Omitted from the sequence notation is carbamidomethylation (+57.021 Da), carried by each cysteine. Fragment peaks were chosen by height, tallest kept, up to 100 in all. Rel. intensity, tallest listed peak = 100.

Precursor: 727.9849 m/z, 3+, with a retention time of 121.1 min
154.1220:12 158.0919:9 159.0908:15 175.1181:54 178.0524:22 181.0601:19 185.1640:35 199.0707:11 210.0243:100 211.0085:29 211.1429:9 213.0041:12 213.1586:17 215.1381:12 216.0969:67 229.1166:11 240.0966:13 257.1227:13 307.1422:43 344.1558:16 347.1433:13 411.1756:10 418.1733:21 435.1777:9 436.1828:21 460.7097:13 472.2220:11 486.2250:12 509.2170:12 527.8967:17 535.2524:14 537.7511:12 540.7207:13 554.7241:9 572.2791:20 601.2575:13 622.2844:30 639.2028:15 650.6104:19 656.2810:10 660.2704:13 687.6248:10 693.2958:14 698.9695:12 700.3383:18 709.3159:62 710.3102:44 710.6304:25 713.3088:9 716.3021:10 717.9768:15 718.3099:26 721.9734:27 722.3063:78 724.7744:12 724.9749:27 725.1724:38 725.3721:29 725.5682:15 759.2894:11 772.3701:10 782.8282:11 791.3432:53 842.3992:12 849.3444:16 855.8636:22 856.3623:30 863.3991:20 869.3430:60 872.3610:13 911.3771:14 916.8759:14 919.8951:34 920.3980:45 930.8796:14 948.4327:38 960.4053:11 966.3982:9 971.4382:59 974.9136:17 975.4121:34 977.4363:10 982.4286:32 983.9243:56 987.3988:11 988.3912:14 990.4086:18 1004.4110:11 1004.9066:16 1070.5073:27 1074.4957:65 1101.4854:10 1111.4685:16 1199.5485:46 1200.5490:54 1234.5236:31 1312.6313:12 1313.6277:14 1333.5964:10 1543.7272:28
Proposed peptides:
* SQQQEPLVCPNYQSYFR plus a potassium ion in place of a proton (+37.956 Da), site not determined (confidence 90%)
Measured neutral mass: 2180.933 Da
Peak identities:
* 158.09 = y1-NH3
* 175.12 = y1
* 199.07 = b2-NH3
* 216.10 = b2
* 344.16 = b3
* 537.75 = y8 2+
* 572.28 = y4
* 656.28 = y15 3+
* 698.97 = y16 3+
* 700.34 = y5
* 721.97 = prec-H2O 3+
* 722.31 = prec-NH3 3+
* 772.37 = y12 2+
* 849.34 = b7
* 855.86 = y13 2+
* 856.36 = y13 2+ M+1
* 863.40 = y6
* 911.38 = y14-NH3 2+
* 919.90 = y14 2+
* 920.40 = y14 2+ M+1
* 974.91 = y15-H2O 2+
* 975.41 = y15-NH3 2+
* 977.44 = y7
* 983.92 = y15 2+
* 1074.50 = y8
* 1234.52 = y9
* 1333.60 = y10
* 1543.73 = y12

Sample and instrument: Species in the dataset: Homo sapiens and Mus musculus. Digestion was done with trypsin. Measured on Q Exactive.